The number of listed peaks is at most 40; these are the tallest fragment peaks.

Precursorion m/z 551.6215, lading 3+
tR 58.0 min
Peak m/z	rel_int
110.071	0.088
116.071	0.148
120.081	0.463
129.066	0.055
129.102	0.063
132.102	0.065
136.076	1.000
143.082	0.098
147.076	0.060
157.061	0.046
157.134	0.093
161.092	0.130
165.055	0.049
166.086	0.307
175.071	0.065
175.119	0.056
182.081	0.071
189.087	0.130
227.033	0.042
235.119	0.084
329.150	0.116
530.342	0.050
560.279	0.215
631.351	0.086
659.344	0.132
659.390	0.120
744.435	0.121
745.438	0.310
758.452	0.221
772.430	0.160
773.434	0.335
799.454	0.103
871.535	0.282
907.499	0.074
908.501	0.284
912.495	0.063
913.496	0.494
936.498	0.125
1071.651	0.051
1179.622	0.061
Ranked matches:
#1 SSEYDSILVEINKR, 99%
Elemental formula: C71H117N19O26; Calculated monoisotopic mass: 1651.8417 Da; Precursor mass error: +0.6 ppm; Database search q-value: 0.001; Protein match: Plexin-B2 (PLXNB2, O15031); Residues: 426-439; Observed mass: 1651.843 Da
Identified fragments: imm Y 136.076; a2 147.076; b2-H2O 157.061; b2 175.071; y1 175.119; y4 530.342; y5 659.390; y6 758.452; y7 871.535; y9 1071.651
Probably mixed in: STNTRVLYF, 2+, precursor 550.79. Ions: y1 166.086; b2 189.087; y2 329.150; b5 560.279; b6 659.344; b7 772.430; y7 912.495

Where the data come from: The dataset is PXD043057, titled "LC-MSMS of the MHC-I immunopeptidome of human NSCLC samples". Sample from Homo sapiens. Recorded for this sample: material: lung tumor tissue; clinical group: non-small cell lung carcinoma; extract: MHC class I immunoprecipitation (W6/32), eluted peptides. The peptides were measured without protease digestion. Instrument | orbitrap.